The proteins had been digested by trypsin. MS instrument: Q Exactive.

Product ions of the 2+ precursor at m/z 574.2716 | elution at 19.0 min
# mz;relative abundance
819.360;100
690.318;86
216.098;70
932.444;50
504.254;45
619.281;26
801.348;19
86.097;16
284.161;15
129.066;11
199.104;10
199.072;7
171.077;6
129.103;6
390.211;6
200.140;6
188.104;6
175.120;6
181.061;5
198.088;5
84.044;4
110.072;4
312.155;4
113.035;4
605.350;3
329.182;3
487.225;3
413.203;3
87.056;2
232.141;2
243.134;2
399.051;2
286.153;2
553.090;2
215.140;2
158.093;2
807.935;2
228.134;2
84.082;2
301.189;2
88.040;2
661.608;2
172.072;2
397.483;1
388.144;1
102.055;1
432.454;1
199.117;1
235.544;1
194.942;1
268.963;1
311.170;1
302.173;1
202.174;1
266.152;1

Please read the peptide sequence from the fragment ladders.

Given a precursor m/z of 574.2716 and a charge of 2+, the neutral mass equals 1146.529 Da.

y ladder (C-terminus first), start = water + proton (19.018):
y1 175.120: +156.102 = R
y2 232.141: +57.021 = G
y4 390.211: +158.070 = perhaps A + S, or G + T (order unknown)
y5 504.254: +114.043 = N
y6 619.281: +115.027 = D
y7 690.318: +71.037 = A
y8 819.360: +129.042 = E
y9 932.444: +113.084 = L/I
Spacing between the final y ion and MH+: 215.09 = perhaps N + T, or Q + S (order unknown)

b series, reading in from the N-terminus, initial value a proton (1.007):
b2 216.098: +215.091 = perhaps N + T, or Q + S (order unknown)
b3 329.182: +113.084 = L/I

These singly charged ions give only part of the sequence: <gap 215.091>LEADN<gap 158.070>GR. L is written for L/I.

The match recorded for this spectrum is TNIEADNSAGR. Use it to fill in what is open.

215.091 Da is TN, whose residues add up to 215.091.
158.070 Da is SA, whose residues add up to 158.069.
Total: 1146.527 Da calculated, 1146.529 Da from the precursor.

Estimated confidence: very high
Marked peaks: 84.044 Imm-E-H2O, 86.097 Imm-L/I, 87.056 Imm-N, 88.040 Imm-D, 102.055 Imm-E, 129.066 internal AG, 158.093 y1-NH3, 175.120 y1, 188.104 a2, 198.088 b2-H2O, 199.072 b2-NH3, 200.140 internal NI-CO, 215.140 internal IE-CO, 216.098 b2, 228.134 internal NI, 232.141 y2, 243.134 internal IE, 286.153 y3-NH3, 301.189 a3, 311.170 b3-H2O, 312.155 b3-NH3, 329.182 b3, 388.144 internal ADNS, 390.211 y4, 487.225 y5-NH3, 504.254 y5, 619.281 y6, 690.318 y7, 801.348 y8-H2O, 819.360 y8, 932.444 y9